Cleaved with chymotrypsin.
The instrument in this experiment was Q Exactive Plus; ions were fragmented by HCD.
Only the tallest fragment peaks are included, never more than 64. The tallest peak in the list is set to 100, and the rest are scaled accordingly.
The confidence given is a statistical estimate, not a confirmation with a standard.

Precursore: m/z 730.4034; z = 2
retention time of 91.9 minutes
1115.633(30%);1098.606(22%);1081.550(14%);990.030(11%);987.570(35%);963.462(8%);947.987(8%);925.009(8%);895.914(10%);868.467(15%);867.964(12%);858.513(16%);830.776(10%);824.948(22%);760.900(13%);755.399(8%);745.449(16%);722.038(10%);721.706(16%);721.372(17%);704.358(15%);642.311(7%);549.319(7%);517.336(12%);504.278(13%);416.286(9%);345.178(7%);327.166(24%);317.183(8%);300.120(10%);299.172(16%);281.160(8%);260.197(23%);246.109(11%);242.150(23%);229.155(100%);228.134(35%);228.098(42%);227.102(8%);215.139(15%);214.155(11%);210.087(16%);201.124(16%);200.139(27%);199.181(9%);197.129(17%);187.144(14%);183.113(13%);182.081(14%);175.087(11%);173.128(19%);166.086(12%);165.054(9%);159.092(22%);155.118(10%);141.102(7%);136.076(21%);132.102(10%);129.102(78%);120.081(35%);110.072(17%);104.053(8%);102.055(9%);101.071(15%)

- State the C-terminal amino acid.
  Leucine or isoleucine, i.e. L/I.

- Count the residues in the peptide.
  The peptide has 14 residues.

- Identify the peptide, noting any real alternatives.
  GSTVQEIDLTGVKL, probability 0.99

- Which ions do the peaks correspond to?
  228.098  b3-H2O
987.570  y9
1115.633  y10
327.166  b4-H2O
260.197  y2
1098.606  y10-NH3
745.449  y7
101.071  immonium Q
517.336  y5
246.109  b3
132.102  y1
416.286  y4
102.055  immonium E
317.183  a4
549.319  y10-H2O++
345.178  b4